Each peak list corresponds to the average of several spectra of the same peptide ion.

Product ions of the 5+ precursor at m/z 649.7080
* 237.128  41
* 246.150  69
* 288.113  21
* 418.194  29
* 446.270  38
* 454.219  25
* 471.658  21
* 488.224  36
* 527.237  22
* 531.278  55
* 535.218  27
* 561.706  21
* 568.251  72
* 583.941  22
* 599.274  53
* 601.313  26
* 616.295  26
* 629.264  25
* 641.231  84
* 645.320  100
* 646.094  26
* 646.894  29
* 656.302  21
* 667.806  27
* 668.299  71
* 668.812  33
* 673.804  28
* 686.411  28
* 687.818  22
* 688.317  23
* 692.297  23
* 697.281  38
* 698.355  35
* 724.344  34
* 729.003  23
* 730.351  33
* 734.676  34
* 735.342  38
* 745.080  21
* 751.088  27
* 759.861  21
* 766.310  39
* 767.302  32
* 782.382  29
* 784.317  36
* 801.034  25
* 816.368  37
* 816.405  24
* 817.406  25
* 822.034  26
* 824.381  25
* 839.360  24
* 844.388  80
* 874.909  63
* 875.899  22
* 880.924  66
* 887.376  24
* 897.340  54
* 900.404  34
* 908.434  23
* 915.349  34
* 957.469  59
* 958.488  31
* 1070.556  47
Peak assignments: b2 237.128; y2 246.150; internal AES 288.113; y4 418.194; internal PDQL 454.219; y5 531.278; b5 568.251; y11^2 599.274; y6 645.320; parent-18^5 646.094; y12^2 667.806; b12^2 692.297; b6 697.281; y13^2 724.344; y20^3 734.676; y14^2 759.861; b7-18 766.310; b7-18 M+1 767.302; y7 782.382; b7 784.317; y15^2 824.381; y16^2 874.909; b8-18 897.340; b8 915.349
Matches:
1) HVEMAESMKPDQLTEAIHAESQHNLGDAR (near certain)
Chemical formula: C134H214N42O48S2
Monoisotopic mass: 3243.5037 Da
Bonds covered: 18 of 28

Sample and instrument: The sample was sourced from Zea mays. Peptides were fragmented with CID.